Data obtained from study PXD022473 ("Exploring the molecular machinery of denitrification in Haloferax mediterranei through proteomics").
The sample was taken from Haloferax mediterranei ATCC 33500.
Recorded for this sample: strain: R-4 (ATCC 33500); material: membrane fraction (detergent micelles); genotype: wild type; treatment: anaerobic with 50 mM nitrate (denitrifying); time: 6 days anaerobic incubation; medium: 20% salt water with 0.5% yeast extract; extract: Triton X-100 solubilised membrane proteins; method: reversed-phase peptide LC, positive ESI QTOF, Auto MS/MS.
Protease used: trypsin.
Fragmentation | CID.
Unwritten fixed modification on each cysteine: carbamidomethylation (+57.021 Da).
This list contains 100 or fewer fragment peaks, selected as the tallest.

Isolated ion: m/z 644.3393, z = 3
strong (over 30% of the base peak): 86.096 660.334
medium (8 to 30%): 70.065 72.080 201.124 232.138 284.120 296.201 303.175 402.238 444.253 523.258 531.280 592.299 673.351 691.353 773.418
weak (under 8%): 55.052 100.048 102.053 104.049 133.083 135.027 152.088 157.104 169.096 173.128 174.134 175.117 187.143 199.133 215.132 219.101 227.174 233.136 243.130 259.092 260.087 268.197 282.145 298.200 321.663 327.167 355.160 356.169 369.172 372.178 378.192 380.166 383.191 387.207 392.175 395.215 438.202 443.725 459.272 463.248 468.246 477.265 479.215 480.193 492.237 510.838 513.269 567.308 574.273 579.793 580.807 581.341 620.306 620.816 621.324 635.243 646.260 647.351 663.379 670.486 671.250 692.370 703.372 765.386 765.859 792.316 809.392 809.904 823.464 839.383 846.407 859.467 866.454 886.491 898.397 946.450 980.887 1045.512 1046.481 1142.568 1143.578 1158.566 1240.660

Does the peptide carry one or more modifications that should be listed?
No, there is none to report.

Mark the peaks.
175.117: y1, 232.138: y2, 303.175: y3, 402.238: y4, 531.280: y5, 660.334: y6, 773.418: y7, 387.207: y7++, 886.491: y8, 1143.578: y11, 1240.660: y12, 620.816: y12++, 809.392: y15++, 201.124: b2, 477.265: b4, 592.299: b5, 691.353: b6, 859.467: b8, 1045.512: b10, 513.269: y5-H2O, 321.663: y6-H2O++, 296.201: b3-H2O, 574.273: b5-H2O, 673.351: b6-H2O, 173.128: a2, 169.096: PA internal, 227.174: LI internal, 243.130: IE internal, 259.092: EE internal, 284.120: PAD internal, 355.160: PADA internal, 383.191: DVPA internal, 70.065: Imm-P, 72.080: Imm-V, 86.096: Imm-L/I, 102.053: Imm-E

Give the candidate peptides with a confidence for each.
VTIYDVPADALIEEVAGR
Chance of being right: 0.99

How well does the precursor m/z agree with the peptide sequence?
That is an error of -4.5 ppm, since the calculated m/z is 644.3422.

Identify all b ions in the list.
b2, b4, b5, b6, b8 and b10.

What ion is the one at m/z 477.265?
It is b4 at m/z 477.265: the first 4 residues (VTIY), charge 1+.

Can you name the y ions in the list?
y1, y2, y3, y4, y5, y6, y7, y8, y11, y12 and y15.